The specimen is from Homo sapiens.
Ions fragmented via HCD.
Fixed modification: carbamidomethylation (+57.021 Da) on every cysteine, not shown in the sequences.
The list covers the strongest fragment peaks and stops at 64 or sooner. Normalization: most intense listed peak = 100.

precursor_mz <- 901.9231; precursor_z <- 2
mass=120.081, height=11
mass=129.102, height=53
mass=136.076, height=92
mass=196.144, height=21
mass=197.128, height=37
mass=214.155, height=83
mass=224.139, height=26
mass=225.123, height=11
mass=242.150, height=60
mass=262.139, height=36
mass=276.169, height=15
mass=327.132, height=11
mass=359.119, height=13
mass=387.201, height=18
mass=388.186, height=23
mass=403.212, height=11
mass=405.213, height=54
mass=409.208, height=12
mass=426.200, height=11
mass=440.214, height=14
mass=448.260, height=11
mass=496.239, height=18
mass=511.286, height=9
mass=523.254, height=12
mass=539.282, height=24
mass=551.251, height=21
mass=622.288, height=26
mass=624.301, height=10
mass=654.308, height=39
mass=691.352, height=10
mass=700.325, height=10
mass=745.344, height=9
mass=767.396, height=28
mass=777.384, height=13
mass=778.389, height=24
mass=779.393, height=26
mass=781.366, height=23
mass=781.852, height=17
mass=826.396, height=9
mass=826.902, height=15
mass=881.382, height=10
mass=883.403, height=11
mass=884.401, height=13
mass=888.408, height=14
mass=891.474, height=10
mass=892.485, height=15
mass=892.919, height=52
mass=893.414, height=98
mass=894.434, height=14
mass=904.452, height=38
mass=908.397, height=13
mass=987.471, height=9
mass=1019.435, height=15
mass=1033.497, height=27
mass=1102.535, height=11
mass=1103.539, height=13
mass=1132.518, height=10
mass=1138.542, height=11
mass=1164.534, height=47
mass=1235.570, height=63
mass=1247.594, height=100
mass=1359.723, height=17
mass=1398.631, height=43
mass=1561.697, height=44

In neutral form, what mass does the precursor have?
Neutral mass: 1801.832 Da; formula: (m/z − 1.00728) × 2.

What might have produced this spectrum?
QLYYAMEHLGTSFKD, near certain

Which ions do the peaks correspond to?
[(893.414, "precursor-NH3^2"), (136.076, "immonium Y"), (214.155, "a2"), (1235.570, "y11"), (242.150, "b2"), (405.213, "b3"), (892.919, "precursor-H2O^2"), (1164.534, "y10"), (1561.697, "y13"), (1398.631, "y12"), (654.308, "y6"), (904.452, "y8"), (262.139, "y2"), (767.396, "y7"), (1033.497, "y9"), (622.288, "b5-NH3"), (224.139, "b2-H2O"), (388.186, "b3-NH3"), (551.251, "b4-NH3"), (387.201, "b3-H2O"), (496.239, "y4"), (826.902, "b14-H2O^2 M+1"), (1019.435, "b8-NH3"), (276.169, "internal FK"), (409.208, "y3"), (327.132, "internal YY"), (225.123, "b2-NH3"), (120.081, "immonium F"), (881.382, "b7-H2O"), (1132.518, "b9-NH3"), (826.396, "b14-H2O^2")]

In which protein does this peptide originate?
Prolyl 3-hydroxylase 3 (P3H3, Q8IVL6), residues 389 to 403.